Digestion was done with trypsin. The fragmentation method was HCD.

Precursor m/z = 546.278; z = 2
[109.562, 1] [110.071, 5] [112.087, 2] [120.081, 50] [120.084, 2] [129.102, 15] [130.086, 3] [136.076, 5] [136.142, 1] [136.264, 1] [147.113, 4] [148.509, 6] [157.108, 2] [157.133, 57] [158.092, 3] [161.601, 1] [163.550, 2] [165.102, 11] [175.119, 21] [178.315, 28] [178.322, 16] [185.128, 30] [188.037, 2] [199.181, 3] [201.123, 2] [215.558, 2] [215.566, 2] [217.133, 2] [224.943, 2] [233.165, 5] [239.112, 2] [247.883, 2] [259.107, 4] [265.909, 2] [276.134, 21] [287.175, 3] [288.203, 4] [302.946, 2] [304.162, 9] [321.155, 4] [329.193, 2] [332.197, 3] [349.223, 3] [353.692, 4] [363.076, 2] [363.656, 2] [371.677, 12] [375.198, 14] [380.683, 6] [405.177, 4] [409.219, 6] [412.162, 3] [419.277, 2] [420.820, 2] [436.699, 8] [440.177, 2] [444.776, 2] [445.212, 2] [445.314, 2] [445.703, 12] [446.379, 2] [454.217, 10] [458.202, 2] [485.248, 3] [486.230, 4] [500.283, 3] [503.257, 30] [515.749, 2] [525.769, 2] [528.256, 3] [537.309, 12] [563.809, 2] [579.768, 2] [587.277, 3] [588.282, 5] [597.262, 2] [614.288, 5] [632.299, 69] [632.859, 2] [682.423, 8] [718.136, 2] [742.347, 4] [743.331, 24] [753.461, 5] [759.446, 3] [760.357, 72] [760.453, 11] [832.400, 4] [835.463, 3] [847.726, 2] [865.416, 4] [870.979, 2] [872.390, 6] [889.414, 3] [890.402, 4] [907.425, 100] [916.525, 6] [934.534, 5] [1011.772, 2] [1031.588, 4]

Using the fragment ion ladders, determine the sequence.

At charge 2+, a precursor m/z of 546.278 gives a neutral mass of 1090.541 Da.

y-ion ladder, read starting at the C-terminus, from H2O plus a proton (19.018):
y1 175.119: +156.101 = R
y2 304.162: +129.043 = E
y3 375.198: +71.036 = A
y4 503.257: +128.059 = Q
y5 632.299: +129.042 = E
y6 760.357: +128.058 = Q
y7 907.425: +147.068 = F
Mass difference, last y ion to MH+: 184.12 = a gap, perhaps A + L/I

Reading the b ions from the N-terminus, with a proton (1.007) as the start:
b2 185.128: +184.121 = a gap, perhaps A + L/I
b3 332.197: +147.069 = F

So far the sequence reads {184.121}FQEQAER, with masses in place of the unread parts.

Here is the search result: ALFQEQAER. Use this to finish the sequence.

Gap 184.121 -> AL (184.121)
Its calculated mass is 1090.541 Da, and the precursor gives 1090.541.

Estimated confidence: very high, 99%
Peaks accounted for: [(112.087, "immonium R-NH3"), (120.081, "immonium F"), (157.108, "y1-H2O"), (157.133, "a2"), (158.092, "y1-NH3"), (175.119, "y1"), (185.128, "b2"), (276.134, "internal-FQ"), (304.162, "y2"), (332.197, "b3"), (371.677, "y6-H2O++"), (375.198, "y3"), (380.683, "y6++"), (405.177, "internal-FQE"), (445.212, "y7-H2O++"), (445.703, "y7-NH3++"), (454.217, "y7++"), (485.248, "y4-H2O"), (486.230, "y4-NH3"), (503.257, "y4"), (614.288, "y5-H2O"), (632.299, "y5"), (742.347, "y6-H2O"), (743.331, "y6-NH3"), (760.357, "y6"), (889.414, "y7-H2O"), (890.402, "y7-NH3"), (907.425, "y7")]
Likely also present: RVLLAEAYR [z=2] - y3 409.219, b6 682.423, b7 753.461, y7 835.463, b8 916.525, y8 934.534